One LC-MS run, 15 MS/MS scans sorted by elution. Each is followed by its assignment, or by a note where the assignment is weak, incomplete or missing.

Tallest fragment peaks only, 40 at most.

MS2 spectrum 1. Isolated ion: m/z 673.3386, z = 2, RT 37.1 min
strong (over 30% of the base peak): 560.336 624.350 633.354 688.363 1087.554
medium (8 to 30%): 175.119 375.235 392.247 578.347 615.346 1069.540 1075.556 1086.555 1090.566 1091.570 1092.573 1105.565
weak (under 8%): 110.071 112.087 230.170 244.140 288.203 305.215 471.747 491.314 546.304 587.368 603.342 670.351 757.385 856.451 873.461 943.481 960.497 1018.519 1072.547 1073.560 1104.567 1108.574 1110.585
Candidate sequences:
- (+304.21)-SVS(+79.97)PSESLR (confidence 0.95)
Precursor error: +1.1 ppm; Bonds covered: 6 of 8; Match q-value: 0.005; Protein match: Transducin-like enhancer protein 3 (TLE3, Q04726); Neutral mass: 1344.663 Da; Residues whose order the peaks leave open: P4-E6
Fragment matches:
112.09	imm. R-NH3
175.12	y(1)
288.20	y(2)
305.22	tag ion
375.24	y(3)
392.25	b(1)
491.31	b(2)
560.34	b(3)-H3PO4
624.35	precursor-H3PO4^2
670.35	y(6)-H2O
688.36	y(6)
757.39	y(7)-H3PO4
856.45	y(8)-H3PO4
873.46	b(6)-H3PO4
960.50	b(7)-H3PO4

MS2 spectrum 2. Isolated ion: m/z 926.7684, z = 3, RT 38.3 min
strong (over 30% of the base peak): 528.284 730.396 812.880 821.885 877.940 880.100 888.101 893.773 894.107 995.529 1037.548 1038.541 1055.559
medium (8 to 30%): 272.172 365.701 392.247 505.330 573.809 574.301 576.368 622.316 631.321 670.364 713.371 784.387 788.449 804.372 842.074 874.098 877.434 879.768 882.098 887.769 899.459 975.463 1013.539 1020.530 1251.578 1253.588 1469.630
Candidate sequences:
- (+304.21)-SLAPDRS(+79.97)DDEHDPLDNTSRPR as its M+1 isotope (confidence 0.90)
Bonds covered: 7 of 20; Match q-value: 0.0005; Protein match: Unconventional myosin-XVIIIa (MYO18A, Q92614); Neutral mass: 2777.283 Da (M+1 peak); Residues whose order the peaks leave open: P4-D5, R6-D12, P13-D15, N16-R19, P20-R21
Fragment matches:
272.17	y(2)
365.70	y(6)^2
392.25	b(1)
505.33	b(2)
528.28	y(9)^2
576.37	b(3)
622.32	b(9)-H3PO4^2
713.37	y(6)-NH3
730.40	y(6)
788.45	b(5)
812.88	b(12)-H3PO4^2
893.77	precursor-H3PO4^3
894.11	precursor-H3PO4^3 iso1
975.46	b(15)-H3PO4^2
1037.55	y(9)-H2O
1038.54	y(9)-NH3
1055.56	y(9)

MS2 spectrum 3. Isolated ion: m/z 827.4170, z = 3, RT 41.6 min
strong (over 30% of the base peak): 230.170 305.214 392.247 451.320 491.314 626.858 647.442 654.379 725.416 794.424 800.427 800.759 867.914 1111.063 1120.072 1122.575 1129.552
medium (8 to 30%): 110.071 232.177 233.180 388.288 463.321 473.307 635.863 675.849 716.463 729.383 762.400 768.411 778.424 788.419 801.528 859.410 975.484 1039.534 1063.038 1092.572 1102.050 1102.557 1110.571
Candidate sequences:
- (+304.21)-SVYATMGDHENRS(+79.97)PVK(+304.21) as its M+1 isotope (confidence 0.99)
Bonds covered: 7 of 15; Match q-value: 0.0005; Protein match: Msx2-interacting protein (SPEN, Q96T58); Neutral mass: 2479.229 Da (M+1 peak); Residues whose order the peaks leave open: T5-D8, H9-S13, P14-V15
Fragment matches:
110.07	imm. H
305.21	tag ion
392.25	b(1)
451.32	y(1)
463.32	a(2)
473.31	b(2)-H2O
491.31	b(2)
626.86	y(8)-H3PO4^2
647.44	y(3)
654.38	b(3)
675.85	y(8)^2
716.46	y(4)-H3PO4
725.42	b(4)
794.42	precursor-H3PO4^3
867.91	b(13)-H3PO4^2
1129.55	b(8)

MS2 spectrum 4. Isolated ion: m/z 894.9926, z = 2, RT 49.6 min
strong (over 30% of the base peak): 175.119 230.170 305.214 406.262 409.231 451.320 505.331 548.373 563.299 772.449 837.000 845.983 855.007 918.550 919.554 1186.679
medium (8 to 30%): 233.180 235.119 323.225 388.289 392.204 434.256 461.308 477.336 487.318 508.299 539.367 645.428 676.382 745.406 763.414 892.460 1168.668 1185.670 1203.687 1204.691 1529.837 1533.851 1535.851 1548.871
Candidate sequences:
- (+304.21)-TVPST(+79.97)PTLVVPHR as its M+1 isotope (confidence 0.65)
- (+304.21)-TVPS(+79.97)TPTLVVPHR as its M+1 isotope (confidence 0.30)
The doubt is over which residue is modified.
Protein match: Nucleoprotein TPR (TPR, P12270); Neutral mass: 1787.971 Da (M+1 peak)
Fragment matches, taking the likeliest candidate:
175.12	y(1)
305.21	tag ion
392.20	y(3)-NH3
406.26	b(1)
409.23	y(3)
477.34	a(2)
487.32	b(2)-H2O
505.33	b(2)
508.30	y(4)
772.45	b(5)-H3PO4
918.55	y(8)
919.55	y(8) iso1
1185.67	y(11)-H3PO4
1186.68	y(11)-H3PO4 iso1

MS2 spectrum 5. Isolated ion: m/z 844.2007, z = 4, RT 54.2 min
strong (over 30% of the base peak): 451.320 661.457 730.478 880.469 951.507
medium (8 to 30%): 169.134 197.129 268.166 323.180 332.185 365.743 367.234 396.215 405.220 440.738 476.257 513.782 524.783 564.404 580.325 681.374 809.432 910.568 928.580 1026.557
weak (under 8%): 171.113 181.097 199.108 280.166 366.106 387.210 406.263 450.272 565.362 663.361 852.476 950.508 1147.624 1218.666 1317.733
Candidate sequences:
- (+304.21)-TSSTQAAPVAVTTPTVSSGQATPTS(+79.97)PIK(+304.21) (confidence 0.99)
Precursor error: +1.8 ppm; Bonds covered: 13 of 27; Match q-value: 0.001; Protein match: Protein phosphatase 1 regulatory subunit 12A (PPP1R12A, O14974); Neutral mass: 3372.774 Da; Residues whose order the peaks leave open: P8-V9, T12-T22, P23-S25
Fragment matches:
169.13	int(PV-CO)
171.11	int(VA)
181.10	int(TP-H2O)
197.13	int(PV)
199.11	int(TP)
268.17	int(APV)
365.74	y(4)-H3PO4^2
366.11	int(PTS(+79.97))
367.23	int(PVAV)
406.26	b(1)
451.32	y(1)
513.78	y(6)^2
564.40	y(2)
580.33	b(3)
661.46	y(3)
663.36	b(4)-H2O
681.37	b(4)
730.48	y(4)-H3PO4
809.43	b(5)
852.48	a(6)
880.47	b(6)
928.58	y(6)-H3PO4
951.51	b(7)
1026.56	y(6)
1147.62	b(9)
1218.67	b(10)
1317.73	b(11)

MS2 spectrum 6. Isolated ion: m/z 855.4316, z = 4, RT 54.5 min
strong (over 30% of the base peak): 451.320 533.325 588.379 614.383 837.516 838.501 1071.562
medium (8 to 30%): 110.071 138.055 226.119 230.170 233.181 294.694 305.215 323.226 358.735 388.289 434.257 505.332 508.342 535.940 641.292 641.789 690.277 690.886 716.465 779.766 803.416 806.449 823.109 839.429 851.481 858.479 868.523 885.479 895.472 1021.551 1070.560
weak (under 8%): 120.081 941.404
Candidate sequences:
- (+304.21)-EVPWS(+79.97)PSAEK(+304.21)AS(+79.97)PQENGPAVHK(+304.21) as its M+1 isotope (confidence 0.80)
- (+304.21)-EVPWS(+79.97)PS(+79.97)AEK(+304.21)ASPQENGPAVHK(+304.21) as its M+1 isotope (confidence 0.05)
The doubt is over which residue is modified.
Protein match: Protein PRRC2B (PRRC2B, Q5JSZ5); Neutral mass: 3417.697 Da (M+1 peak)
Fragment matches, taking the likeliest candidate:
110.07	imm. H
226.12	int(PQ)
294.69	y(2)^2
305.22	tag ion
434.26	b(1)
451.32	y(1)
505.33	a(2)
533.33	b(2)
588.38	y(2)
690.89	y(10)^2
851.48	b(10)-H3PO4^2
885.48	b(5)-H3PO4

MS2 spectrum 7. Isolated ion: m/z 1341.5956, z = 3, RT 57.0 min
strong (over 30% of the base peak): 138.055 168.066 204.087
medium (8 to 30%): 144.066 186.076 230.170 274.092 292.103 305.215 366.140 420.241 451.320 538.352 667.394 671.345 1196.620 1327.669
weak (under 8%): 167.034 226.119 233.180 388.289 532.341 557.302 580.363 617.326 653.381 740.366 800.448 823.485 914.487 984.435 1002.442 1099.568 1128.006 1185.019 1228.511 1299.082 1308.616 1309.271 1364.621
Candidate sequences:
- (+304.21)-DHNS(+79.97)EDEDEDK(+304.21)YADDIDMPGQNFDSK(+304.21) as its M+1 isotope (confidence 0.99)
Bonds covered: 11 of 25; Protein match: Pre-mRNA-splicing factor SLU7 (SLU7, O95391); Neutral mass: 4021.765 Da (M+1 peak); Residues whose order the peaks leave open: S4-D17, G20-Q21
Fragment matches:
305.22	tag ion
420.24	b(1)
451.32	y(1)
538.35	y(2)
557.30	b(2)
653.38	y(3)
671.35	b(3)
740.37	b(4)-H3PO4
800.45	y(4)
914.49	y(5)
984.44	b(6)-H3PO4
1099.57	y(7)
1185.02	b(15)-H3PO4^2
1196.62	y(8)
1228.51	b(8)-H3PO4
1299.08	b(17)-H3PO4^2
1308.62	precursor-H3PO4^3
1327.67	y(9)

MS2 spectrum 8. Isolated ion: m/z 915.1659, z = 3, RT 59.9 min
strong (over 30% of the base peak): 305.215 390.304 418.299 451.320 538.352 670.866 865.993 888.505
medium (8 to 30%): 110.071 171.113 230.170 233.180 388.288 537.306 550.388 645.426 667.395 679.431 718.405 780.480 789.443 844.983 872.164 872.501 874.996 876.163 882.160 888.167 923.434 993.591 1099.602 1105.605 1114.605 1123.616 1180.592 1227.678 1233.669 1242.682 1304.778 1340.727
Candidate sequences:
- (+304.21)-LPNNSSRPST(+79.97)PTINVLESK(+304.21) as its M+1 isotope (confidence 0.70)
- (+304.21)-LPNNSSRPS(+79.97)TPTINVLESK(+304.21) as its M+1 isotope (confidence 0.15)
The doubt is over which residue is modified.
Protein match: Histone-lysine N-methyltransferase EZH2 (EZH2, Q15910); Neutral mass: 2742.476 Da (M+1 peak)
Fragment matches, taking the likeliest candidate:
305.22	tag ion
390.30	a(1)
418.30	b(1)
451.32	y(1)
537.31	b(7)^2
538.35	y(2)
667.40	y(3)
670.87	b(10)-H3PO4^2
780.48	y(4)
993.59	y(6)
1304.78	y(9)
1340.73	b(10)-H3PO4

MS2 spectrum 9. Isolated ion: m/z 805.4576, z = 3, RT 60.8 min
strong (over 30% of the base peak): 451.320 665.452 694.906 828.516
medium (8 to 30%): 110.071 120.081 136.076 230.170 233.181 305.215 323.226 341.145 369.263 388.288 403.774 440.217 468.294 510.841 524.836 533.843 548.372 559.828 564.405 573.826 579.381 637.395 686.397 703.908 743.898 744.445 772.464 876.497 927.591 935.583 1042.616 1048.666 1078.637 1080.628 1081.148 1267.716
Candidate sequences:
- (+304.21)-K(+304.21)S(+79.97)ELPQDVYTIK(+304.21) as its M+1 isotope (confidence 0.99)
Bonds covered: 8 of 11; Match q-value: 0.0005; Protein match: Serine/threonine-protein phosphatase 2A 56 kDa regulatory subunit delta isoform (PPP2R5D, Q14738); Neutral mass: 2413.351 Da (M+1 peak); Residues whose order the peaks leave open: S2-L4, P5-Q6
Fragment matches:
136.08	imm. Y
305.22	tag ion
341.15	int(PQD)
369.26	b(1)^2
403.77	b(2)-H3PO4^2
440.22	int(PQDV)
451.32	y(1)
468.29	b(3)-H3PO4^2
524.84	b(4)-H3PO4^2
564.41	y(2)
573.83	b(4)^2
637.40	b(6)-H3PO4^2
665.45	y(3)
694.91	b(7)-H3PO4^2
743.90	b(7)^2
744.45	b(8)-H3PO4^2
772.46	precursor-H3PO4^3
828.52	y(4)
876.50	b(10)-H3PO4^2
927.59	y(5)
935.58	b(3)-H3PO4
1042.62	y(6)
1048.67	b(4)-H3PO4
1267.72	y(8)

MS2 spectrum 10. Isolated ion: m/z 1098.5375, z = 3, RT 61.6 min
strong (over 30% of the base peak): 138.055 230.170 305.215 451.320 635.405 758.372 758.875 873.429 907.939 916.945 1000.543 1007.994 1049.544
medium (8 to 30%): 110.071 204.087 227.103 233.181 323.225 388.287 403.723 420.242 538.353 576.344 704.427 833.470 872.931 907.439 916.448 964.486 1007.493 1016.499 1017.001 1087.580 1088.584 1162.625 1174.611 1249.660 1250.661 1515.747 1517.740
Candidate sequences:
- (+304.21)-DRWPEVSPEDTQSLSLSEES(+79.97)PSK(+304.21) as its M+2 isotope (confidence 0.99)
Bonds covered: 11 of 22; Protein match: Microtubule-associated protein 1A (MAP1A, P78559); Neutral mass: 3292.591 Da (M+2 peak); Residues whose order the peaks leave open: W3-V6, P8-D10, T11-Q12, L14-S15, L16-S20
Fragment matches:
227.10	int(PE)
305.22	tag ion
420.24	b(1)
451.32	y(1)
538.35	y(2)
576.34	b(2)
635.41	y(3)
704.43	y(4)-H3PO4
758.37	b(10)^2
758.88	b(10)^2 iso1
833.47	y(5)-H3PO4
872.93	b(12)^2
873.43	b(12)^2 iso1
907.44	b(13)-H2O^2
907.94	b(13)-NH3^2
916.45	b(13)^2
916.95	b(13)^2 iso1
964.49	b(14)-NH3^2
1007.49	b(15)-H2O^2
1007.99	b(15)-NH3^2
1016.50	b(15)^2
1017.00	b(15)^2 iso1
1049.54	y(7)-H3PO4
1087.58	b(6)
1088.58	b(6) iso1
1162.63	y(8)-H3PO4
1174.61	b(7)
1249.66	y(9)-H3PO4
1250.66	y(9)-H3PO4 iso1
1515.75	b(10)

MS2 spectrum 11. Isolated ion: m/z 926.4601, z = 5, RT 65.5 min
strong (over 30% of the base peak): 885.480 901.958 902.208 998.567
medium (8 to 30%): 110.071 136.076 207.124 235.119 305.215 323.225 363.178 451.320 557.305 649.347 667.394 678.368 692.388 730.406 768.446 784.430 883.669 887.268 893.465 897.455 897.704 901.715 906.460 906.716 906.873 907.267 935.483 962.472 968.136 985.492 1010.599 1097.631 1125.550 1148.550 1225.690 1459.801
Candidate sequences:
- (+304.21)-SSTS(+79.97)PC(+57.02)GTSK(+304.21)S(+79.97)PNREWEVLQPAPHQVITNLPEGVR as its M+1 isotope (confidence 0.25)
- (+304.21)-S(+79.97)STSPC(+57.02)GTSK(+304.21)S(+79.97)PNREWEVLQPAPHQVITNLPEGVR as its M+1 isotope (confidence 0.05)
- (+304.21)-SS(+79.97)TSPC(+57.02)GTSK(+304.21)S(+79.97)PNREWEVLQPAPHQVITNLPEGVR as its M+1 isotope (confidence 0.05)
- (+304.21)-SSTS(+79.97)PC(+57.02)GTS(+79.97)K(+304.21)SPNREWEVLQPAPHQVITNLPEGVR as its M+1 isotope (confidence 0.05)
The doubt is over which residue is modified.
Neutral mass: 4627.264 Da (M+1 peak)
Fragment matches, taking the likeliest candidate:
110.07	imm. H
305.22	tag ion
363.18	int(PHQ)
557.31	y(5)
649.35	b(4)-H3PO4
730.41	y(13)^2
784.43	y(7)
885.48	y(8)
998.57	y(9)
1097.63	y(10)
1225.69	y(11)
1459.80	y(13)

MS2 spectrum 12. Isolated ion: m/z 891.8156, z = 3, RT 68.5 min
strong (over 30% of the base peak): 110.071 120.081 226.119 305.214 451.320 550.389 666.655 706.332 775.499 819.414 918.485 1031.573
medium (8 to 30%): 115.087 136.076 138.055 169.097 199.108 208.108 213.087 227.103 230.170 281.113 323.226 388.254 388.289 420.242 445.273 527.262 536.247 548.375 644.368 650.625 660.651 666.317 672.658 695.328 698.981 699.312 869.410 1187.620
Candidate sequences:
- (+304.21)-DNGDLVLSS(+79.97)PSNVTLPQVK(+304.21) as its M+2 isotope (confidence 0.65)
- (+304.21)-DNGDLVLSSPSNVT(+79.97)LPQVK(+304.21) as its M+2 isotope (confidence 0.15)
- (+304.21)-DNGDLVLS(+79.97)SPSNVTLPQVK(+304.21) as its M+2 isotope (confidence 0.10)
- (+304.21)-DNGDLVLSSPS(+79.97)NVTLPQVK(+304.21) as its M+2 isotope (confidence 0.05)
The doubt is over which residue is modified.
Protein match: Glucocorticoid receptor (NR3C1, P04150); Neutral mass: 2672.425 Da (M+2 peak)
Fragment matches, taking the likeliest candidate:
226.12	int(PQ)
305.21	tag ion
388.25	y(4)^2
420.24	b(1)
451.32	y(1)
550.39	y(2)
706.33	b(4)
775.50	y(4)
819.41	b(5)
918.49	b(6)
1031.57	b(7)
1187.62	b(9)-H3PO4

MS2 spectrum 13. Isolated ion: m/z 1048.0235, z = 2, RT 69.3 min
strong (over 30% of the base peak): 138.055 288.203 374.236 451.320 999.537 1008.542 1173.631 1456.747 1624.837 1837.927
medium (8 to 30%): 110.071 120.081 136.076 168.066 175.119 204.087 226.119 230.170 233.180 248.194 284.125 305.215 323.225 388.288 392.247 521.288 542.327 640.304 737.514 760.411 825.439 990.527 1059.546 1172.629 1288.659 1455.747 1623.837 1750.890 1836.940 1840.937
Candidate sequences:
- (+304.21)-S(+79.97)PAPADIAQTVQEDLR (confidence 0.90)
Precursor error: +0.3 ppm; Bonds covered: 6 of 15; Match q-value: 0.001; Protein match: Ras GTPase-activating protein-binding protein 1 (G3BP1, Q13283); Neutral mass: 2094.032 Da; Residues whose order the peaks leave open: P2-A3, P4-D6, A8-D14
Fragment matches:
175.12	y(1)
284.13	int(PAD)
288.20	y(2)
305.22	tag ion
542.33	b(3)-H3PO4
640.30	b(3)
825.44	b(6)-H3PO4
1059.55	y(9)
1172.63	y(10)
1173.63	y(10) iso1
1455.75	y(13)
1623.84	y(15)

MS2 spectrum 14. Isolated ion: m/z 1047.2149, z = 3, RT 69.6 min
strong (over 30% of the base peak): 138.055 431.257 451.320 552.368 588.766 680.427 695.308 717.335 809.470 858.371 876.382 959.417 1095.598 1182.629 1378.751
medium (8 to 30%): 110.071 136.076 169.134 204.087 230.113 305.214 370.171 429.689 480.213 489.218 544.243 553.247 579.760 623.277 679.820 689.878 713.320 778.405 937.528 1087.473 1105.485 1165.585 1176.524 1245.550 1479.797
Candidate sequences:
- (+304.21)-GS(+79.97)PSYTQASLGLLTPVSGTQEQTK(+304.21) as its M+1 isotope (confidence 0.99)
Bonds covered: 13 of 23; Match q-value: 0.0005; Protein match: Zinc finger transcription factor Trps1 (TRPS1, Q9UHF7); Neutral mass: 3138.623 Da (M+1 peak); Residues whose order the peaks leave open: G1-S4, T6-Q7, S9-L13, P15-V16, G18-T19
Fragment matches:
136.08	imm. Y
230.11	int(TQ)
305.21	tag ion
431.26	b(2)-H3PO4
451.32	y(1)
552.37	y(2)
680.43	y(3)
689.88	y(10)^2
695.31	b(4)-H2O
713.32	b(4)
778.41	b(5)-H3PO4
809.47	y(4)
858.37	b(5)-H2O
876.38	b(5)
937.53	y(5)
959.42	b(6)-H2O
1087.47	b(7)-H2O
1095.60	y(7)
1105.49	b(7)
1165.59	b(9)-H3PO4
1176.52	b(8)
1182.63	y(8)
1245.55	b(9)-H2O
1378.75	y(10)
1479.80	y(11)

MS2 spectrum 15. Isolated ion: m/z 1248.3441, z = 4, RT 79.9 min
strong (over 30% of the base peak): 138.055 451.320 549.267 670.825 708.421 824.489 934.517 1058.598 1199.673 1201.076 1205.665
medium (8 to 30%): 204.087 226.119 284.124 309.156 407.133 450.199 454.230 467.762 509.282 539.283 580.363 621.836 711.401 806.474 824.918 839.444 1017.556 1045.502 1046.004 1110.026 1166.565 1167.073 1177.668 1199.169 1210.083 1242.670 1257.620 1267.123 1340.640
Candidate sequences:
- (+304.21)-FATSLPHFPGC(+57.02)AGPTEDELSLPEGPS(+79.97)VPSSSLPQT(+79.97)PEQEK(+304.21) as its M+1 isotope (confidence 0.25)
- (+304.21)-FATSLPHFPGC(+57.02)AGPTEDELSLPEGPSVPS(+79.97)SSLPQT(+79.97)PEQEK(+304.21) as its M+1 isotope (confidence 0.20)
- (+304.21)-FATSLPHFPGC(+57.02)AGPTEDELSLPEGPSVPSS(+79.97)SLPQT(+79.97)PEQEK(+304.21) as its M+1 isotope (confidence 0.20)
- (+304.21)-FATSLPHFPGC(+57.02)AGPTEDELS(+79.97)LPEGPSVPSSSLPQT(+79.97)PEQEK(+304.21) as its M+1 isotope (confidence 0.10)
The doubt is over which residue is modified.
Protein match: WD repeat-containing protein 62 (WDR62, O43379); Neutral mass: 4989.347 Da (M+1 peak)
Fragment matches, taking the likeliest candidate:
226.12	int(PQ)
284.12	int(PEG)
407.13	int(PQT(+79.97))
451.32	y(1)
467.76	y(5)^2
509.28	y(6)-H3PO4^2
549.27	y(6)-H2O^2
580.36	y(2)
621.84	y(8)-H3PO4^2
670.83	y(8)^2
708.42	y(3)
711.40	b(4)
806.47	b(5)-H2O
824.49	b(5)
934.52	y(5)
1017.56	y(6)-H3PO4
1045.50	b(17)^2
1046.00	b(17)^2 iso1
1058.60	b(7)
1110.03	b(18)^2
1166.57	b(19)^2
1167.07	b(19)^2 iso1
1177.67	a(8)
1201.08	b(20)-H2O^2
1205.67	b(8)
1210.08	b(20)^2
1242.67	y(8)-H3PO4
1257.62	b(21)-H2O^2
1340.64	y(8)

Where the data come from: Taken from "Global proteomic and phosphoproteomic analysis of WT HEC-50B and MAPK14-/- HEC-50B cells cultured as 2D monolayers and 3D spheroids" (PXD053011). The sample was obtained from Homo sapiens. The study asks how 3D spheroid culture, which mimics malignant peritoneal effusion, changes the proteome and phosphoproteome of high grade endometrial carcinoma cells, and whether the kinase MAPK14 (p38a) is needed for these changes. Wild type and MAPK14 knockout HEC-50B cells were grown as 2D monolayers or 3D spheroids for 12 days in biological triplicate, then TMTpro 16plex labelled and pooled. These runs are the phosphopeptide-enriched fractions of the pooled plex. Sample conditions: strain: HEC-50B; material: cells; time: 12 days culture; extract: phosphopeptides (Fe-NTA enrichment); mixed conditions: wild type and MAPK14 knockout, 2D monolayer and 3D spheroid; fraction: 4. The proteins were cleaved with trypsin. Acquisition: HCD on Orbitrap Exploris 480.